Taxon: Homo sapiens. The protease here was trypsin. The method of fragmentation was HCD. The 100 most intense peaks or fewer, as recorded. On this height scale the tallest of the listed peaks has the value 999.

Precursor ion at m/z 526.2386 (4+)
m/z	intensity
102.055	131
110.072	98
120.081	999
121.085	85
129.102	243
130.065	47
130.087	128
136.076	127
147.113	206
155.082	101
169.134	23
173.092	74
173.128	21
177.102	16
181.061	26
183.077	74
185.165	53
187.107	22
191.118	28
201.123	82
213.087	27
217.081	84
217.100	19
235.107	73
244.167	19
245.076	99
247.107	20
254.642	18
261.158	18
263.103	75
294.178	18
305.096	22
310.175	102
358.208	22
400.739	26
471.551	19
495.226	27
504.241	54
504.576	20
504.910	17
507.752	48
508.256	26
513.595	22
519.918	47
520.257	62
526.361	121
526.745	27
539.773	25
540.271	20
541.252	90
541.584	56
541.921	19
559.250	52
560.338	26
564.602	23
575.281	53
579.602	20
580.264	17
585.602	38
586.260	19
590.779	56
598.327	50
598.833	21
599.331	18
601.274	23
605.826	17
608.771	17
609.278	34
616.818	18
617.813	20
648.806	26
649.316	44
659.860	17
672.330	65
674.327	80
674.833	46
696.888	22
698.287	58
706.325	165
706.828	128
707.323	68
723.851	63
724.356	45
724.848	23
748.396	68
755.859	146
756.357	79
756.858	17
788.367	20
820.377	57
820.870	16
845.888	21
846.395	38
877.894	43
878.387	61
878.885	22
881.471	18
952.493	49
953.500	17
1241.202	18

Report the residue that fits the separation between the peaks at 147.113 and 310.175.
For a gap of 163.062, the match is tyrosine (Y), with residue mass 163.063.

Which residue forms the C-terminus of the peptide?
K, that is, lysine.

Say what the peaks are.
147.11 y1 +K, 310.18 y2 +Y, 539.77 y8^2, 648.81 y10^2 +M(ox)A, 706.33 y11^2 +D, 755.86 y12^2 +V, 504.24 y12^3, 820.38 y13^2 +E, 877.89 y14^2 +D, 585.60 y14^3, 129.10 y1-H2O, 130.09 y1-NH3, 674.33 y11-CH4SO^2, 183.08 b2-H2O, 102.06 a1, 173.09 a2, 217.08 int DE-CO, 235.11 int FD-CO, 245.08 int DE, 263.10 int FD, 110.07 immonium H, 120.08 immonium F, 136.08 immonium Y, 121.09 immonium F iso1, 504.58 y12^3 iso1, 504.91 y12^3 iso2, 540.27 y8^2 iso1, 674.83 y11-CH4SO^2 iso1, 706.83 y11^2 iso1, 707.32 y11^2 iso2, 756.36 y12^2 iso1, 756.86 y12^2 iso2

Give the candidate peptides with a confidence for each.
1) EAFDEVDM(ox)AHRFAQEYK (99%)

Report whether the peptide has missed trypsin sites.
The count is 1, after R11.

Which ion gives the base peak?
m/z 120.081 represents immonium F, namely the immonium ion of phenylalanine.

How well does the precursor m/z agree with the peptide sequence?
Using the theoretical m/z of 526.2376, one obtains an error of +2.0 ppm.